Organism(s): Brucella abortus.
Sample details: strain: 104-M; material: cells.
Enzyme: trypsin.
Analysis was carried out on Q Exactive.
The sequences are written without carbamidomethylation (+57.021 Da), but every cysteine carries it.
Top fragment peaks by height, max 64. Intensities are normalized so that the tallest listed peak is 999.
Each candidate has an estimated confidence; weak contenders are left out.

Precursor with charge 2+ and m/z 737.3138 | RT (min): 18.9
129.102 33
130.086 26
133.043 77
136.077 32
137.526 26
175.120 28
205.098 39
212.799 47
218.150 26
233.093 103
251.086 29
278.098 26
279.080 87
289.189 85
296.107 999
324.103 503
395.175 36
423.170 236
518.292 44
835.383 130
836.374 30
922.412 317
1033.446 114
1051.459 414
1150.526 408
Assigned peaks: 218.150 y2 +AK, 289.189 y3 +A, 518.292 y5 +TQ, 835.383 y8 +SDD, 922.412 y9 +S, 1051.459 y10 +E, 1150.526 y11 +V, 324.103 b2 +CY, 423.170 b3 +V, 129.102 y1-H2O, 130.086 y1-NH3, 1033.446 y10-H2O, 133.043 a1, 296.107 a2, 395.175 a3, 136.077 immonium Y
Hits:
* CYVESSDDTQAAK (confidence 99%)
Molecular formula: C59H92N16O26S; Error: +2.8 ppm; Share of listed intensity explained: 89%; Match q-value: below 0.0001; Species: Brucella abortus; Observed mass: 1472.613 Da; Stretches of unproven order: C1-Y2, S6-D8, T9-Q10, A12-K13